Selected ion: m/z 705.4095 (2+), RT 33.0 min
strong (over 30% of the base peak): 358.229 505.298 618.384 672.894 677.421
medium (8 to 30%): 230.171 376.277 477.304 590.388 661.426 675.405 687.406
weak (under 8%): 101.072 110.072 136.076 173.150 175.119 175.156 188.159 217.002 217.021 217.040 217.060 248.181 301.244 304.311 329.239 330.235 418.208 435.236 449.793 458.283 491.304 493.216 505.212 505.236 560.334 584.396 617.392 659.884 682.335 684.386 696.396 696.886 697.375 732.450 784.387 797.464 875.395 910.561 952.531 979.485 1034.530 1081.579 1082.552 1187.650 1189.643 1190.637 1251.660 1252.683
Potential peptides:
- [TMT6plex]-VEGYIQDK[TMT6plex], 0.90
Modified residues: a TMT 6/10/11-plex tag on the N-terminus and a TMT 6/10/11-plex tag on K8
Calculated monoisotopic mass: 1408.7968 Da
Matched intensity: 13%
Cleavages seen: 5 of 7
Precursor neutral mass: 1408.804 Da
Assigned peaks:
ion	m/z
y1	376.277
y2	491.304
y4	732.450
y6	952.531
y7	1081.579
b1	329.239
b2	458.283
b7	1034.530
a1	301.244
precursor-18(2+)	696.396
precursor-17(2+)	696.886
imm Q	101.072
imm Y	136.076
intact tag	230.171

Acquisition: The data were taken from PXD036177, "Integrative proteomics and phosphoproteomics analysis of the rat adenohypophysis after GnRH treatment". Sample from Rattus norvegicus. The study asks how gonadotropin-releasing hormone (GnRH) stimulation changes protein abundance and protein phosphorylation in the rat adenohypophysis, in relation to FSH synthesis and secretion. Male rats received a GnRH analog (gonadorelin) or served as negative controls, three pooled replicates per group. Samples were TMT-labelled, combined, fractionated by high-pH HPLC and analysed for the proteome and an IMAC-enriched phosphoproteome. Experimental condition: material: adenohypophysis; multiplexed conditions: negative control and GnRH (gonadorelin) treated. The peptides come from proteins digested with trypsin. The measurements used Q Exactive HF as the mass spectrometer and HCD for fragmentation.